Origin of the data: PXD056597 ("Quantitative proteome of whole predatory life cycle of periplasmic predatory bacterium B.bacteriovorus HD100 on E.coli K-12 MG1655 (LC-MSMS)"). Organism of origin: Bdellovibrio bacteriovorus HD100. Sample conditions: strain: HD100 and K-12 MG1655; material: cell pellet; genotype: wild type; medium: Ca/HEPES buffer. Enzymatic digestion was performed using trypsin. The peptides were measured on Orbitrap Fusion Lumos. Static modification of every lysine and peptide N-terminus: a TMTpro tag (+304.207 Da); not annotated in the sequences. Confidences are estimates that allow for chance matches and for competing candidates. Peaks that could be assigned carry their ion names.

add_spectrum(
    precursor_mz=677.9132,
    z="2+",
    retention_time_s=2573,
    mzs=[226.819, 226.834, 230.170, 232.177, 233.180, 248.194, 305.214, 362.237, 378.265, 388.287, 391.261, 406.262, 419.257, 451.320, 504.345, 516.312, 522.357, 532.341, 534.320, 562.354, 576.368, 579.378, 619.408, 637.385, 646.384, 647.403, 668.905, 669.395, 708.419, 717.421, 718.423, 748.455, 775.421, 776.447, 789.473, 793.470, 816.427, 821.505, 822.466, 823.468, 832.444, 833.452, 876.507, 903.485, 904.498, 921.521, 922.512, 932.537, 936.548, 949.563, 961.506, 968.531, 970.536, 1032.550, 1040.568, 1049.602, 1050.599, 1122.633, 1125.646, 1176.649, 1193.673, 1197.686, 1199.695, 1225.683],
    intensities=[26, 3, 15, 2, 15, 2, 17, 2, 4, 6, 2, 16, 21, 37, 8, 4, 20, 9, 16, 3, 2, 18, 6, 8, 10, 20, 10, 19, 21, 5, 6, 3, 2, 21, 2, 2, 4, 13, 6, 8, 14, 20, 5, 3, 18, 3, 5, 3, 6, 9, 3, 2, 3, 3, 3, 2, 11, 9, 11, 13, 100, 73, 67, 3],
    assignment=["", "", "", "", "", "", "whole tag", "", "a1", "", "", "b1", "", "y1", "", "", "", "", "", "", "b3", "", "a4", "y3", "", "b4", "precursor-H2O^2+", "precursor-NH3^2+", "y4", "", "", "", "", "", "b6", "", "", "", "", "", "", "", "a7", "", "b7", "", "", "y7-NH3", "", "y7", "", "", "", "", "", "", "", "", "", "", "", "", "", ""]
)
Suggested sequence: TAVAAADK, 95%
Mods: only the fixed ones
Elemental formula: C47[13C]14H105N11[15N]4O18
Error: +0.4 ppm
Intensity explained: 24%
Source protein: Serine protease, subtilase family (Bd2269, Q6MKV8)
Species: Bdellovibrio bacteriovorus
Precursor neutral mass: 1353.812 Da
Likely co-fragmented peptide: NINADAK [z=2] - 522.357 (y2) | 532.341 (b2) | 646.384 (b3) | 717.421 (b4) | 822.466 (y5) | 832.444 (b5) | 903.485 (b6)